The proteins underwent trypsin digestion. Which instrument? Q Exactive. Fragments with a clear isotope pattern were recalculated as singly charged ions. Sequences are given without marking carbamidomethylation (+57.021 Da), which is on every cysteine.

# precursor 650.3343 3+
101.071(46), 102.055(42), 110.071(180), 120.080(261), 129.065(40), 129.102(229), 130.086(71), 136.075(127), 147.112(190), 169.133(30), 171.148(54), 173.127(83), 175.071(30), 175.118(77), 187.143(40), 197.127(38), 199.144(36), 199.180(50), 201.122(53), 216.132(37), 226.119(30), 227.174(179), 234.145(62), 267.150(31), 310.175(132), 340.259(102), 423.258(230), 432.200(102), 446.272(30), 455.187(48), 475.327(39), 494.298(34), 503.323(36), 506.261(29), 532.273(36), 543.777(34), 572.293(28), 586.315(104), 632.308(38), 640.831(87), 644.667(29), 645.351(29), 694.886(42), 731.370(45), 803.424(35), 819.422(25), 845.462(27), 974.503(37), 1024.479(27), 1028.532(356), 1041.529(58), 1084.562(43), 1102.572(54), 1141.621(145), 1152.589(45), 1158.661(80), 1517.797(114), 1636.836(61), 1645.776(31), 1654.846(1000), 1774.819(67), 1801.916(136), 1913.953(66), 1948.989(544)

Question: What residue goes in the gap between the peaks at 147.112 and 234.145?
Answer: The gap is 87.033, which matches serine (S), residue mass 87.032.

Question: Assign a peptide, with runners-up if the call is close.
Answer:
  FFHETEAPRPKDFLSK, 0.99

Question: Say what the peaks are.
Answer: 102.06 (imm. E), 110.07 (imm. H), 120.08 (imm. F), 129.10 (y1-H2O), 130.09 (y1-NH3), 147.11 (y1), 173.13 (int. LS-CO), 201.12 (int. LS), 216.13 (y2-H2O), 234.15 (y2), 267.15 (a2), 432.20 (b3), 494.30 (y4), 644.67 (p-NH3^3+), 694.89 (y12^2+), 819.42 (y14-NH3^2+), 1141.62 (y10-NH3), 1158.66 (y10), 1517.80 (y13), 1636.84 (y14-H2O), 1654.85 (y14), 1801.92 (y15), 1948.99 (p)